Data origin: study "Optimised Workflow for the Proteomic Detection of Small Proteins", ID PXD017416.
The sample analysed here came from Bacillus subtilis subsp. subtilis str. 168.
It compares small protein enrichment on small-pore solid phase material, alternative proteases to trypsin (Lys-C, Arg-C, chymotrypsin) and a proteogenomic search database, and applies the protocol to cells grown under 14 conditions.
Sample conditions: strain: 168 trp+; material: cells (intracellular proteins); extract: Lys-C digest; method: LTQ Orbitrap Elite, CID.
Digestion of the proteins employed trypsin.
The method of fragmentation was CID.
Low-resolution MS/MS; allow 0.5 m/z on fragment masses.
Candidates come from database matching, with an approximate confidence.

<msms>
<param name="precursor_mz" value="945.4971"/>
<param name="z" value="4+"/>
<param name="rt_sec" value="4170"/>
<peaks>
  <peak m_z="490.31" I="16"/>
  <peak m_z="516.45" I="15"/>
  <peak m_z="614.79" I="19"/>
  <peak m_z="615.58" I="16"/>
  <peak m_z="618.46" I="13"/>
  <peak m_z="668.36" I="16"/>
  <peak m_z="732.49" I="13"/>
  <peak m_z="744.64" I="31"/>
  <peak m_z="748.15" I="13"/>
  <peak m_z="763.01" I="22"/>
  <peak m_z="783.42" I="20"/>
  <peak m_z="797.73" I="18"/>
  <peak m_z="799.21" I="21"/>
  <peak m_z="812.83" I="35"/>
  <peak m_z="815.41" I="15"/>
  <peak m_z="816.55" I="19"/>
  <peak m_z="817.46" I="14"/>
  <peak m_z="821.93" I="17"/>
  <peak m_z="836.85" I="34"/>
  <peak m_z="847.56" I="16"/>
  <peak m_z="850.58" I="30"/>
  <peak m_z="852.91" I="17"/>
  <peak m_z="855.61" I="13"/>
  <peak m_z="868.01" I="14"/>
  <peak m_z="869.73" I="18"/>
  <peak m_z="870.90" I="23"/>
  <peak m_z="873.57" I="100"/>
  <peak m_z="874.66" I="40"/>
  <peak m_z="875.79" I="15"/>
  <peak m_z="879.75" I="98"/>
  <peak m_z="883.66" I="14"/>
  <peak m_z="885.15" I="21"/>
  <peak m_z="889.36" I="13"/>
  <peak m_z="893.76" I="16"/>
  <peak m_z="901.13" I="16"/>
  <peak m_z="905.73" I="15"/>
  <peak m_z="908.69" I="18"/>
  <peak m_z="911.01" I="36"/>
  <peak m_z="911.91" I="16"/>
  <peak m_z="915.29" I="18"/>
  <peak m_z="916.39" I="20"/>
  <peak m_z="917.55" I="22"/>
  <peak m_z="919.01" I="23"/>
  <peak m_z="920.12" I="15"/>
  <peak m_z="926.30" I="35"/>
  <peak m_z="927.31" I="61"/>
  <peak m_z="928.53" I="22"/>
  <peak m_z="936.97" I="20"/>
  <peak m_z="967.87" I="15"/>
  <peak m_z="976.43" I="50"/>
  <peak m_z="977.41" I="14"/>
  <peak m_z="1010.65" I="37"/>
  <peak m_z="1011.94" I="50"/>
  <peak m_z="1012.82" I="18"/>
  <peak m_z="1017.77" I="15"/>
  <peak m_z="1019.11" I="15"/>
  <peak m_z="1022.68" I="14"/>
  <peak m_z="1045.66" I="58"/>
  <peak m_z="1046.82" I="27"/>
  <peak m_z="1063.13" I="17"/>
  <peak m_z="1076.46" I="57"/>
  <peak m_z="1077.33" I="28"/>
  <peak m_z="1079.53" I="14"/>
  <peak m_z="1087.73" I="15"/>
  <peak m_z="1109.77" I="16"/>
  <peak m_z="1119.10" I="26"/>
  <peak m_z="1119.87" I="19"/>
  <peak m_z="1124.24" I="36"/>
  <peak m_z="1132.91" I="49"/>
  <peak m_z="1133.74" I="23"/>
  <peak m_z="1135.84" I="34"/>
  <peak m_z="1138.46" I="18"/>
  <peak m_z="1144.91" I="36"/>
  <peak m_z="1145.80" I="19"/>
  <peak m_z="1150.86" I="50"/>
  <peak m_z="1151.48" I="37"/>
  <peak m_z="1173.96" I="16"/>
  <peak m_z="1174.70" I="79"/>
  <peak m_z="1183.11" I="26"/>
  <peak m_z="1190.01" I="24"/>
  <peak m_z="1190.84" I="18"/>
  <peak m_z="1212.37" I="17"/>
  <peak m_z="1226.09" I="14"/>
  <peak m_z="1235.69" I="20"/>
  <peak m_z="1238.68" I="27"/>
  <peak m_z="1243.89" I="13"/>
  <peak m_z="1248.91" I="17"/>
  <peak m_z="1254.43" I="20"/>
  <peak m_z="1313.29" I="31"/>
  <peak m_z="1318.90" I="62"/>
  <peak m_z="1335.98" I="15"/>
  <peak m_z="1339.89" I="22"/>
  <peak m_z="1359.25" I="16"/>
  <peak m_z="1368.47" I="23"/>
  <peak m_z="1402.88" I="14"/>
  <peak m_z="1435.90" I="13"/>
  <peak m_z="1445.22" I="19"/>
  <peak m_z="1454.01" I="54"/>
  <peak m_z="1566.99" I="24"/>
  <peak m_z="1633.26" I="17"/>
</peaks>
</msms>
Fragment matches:
y_5: 516.45
y_7: 744.64
b_15(2+): 763.01
b_16(2+): 812.83
b_8: 816.55
y_8-18: 855.61
y_8: 873.57
y_8 M+1: 874.66
y_16(2+): 879.75
y_17(2+): 915.29
b_19(2+): 976.43
b_20(2+): 1011.94
y_10: 1045.66
y_10 M+1: 1046.82
b_21(2+): 1076.46
b_22(2+): 1132.91
y_11: 1144.91
y_11 M+1: 1145.80
b_23(2+): 1190.01
b_28(2+): 1454.01
Top candidate: LN[Deamidated]GGAM[Oxidation]RVPTPNVSLVDLVAELNQEVTAEEVNAALK
Probability correct: 55%
Competing matches: LNGGAM[Oxidation]RVPTPN[Deamidated]VSLVDLVAELNQEVTAEEVNAALK (prob. 15%); other (prob. 30%)
Observed mass: 3777.959 Da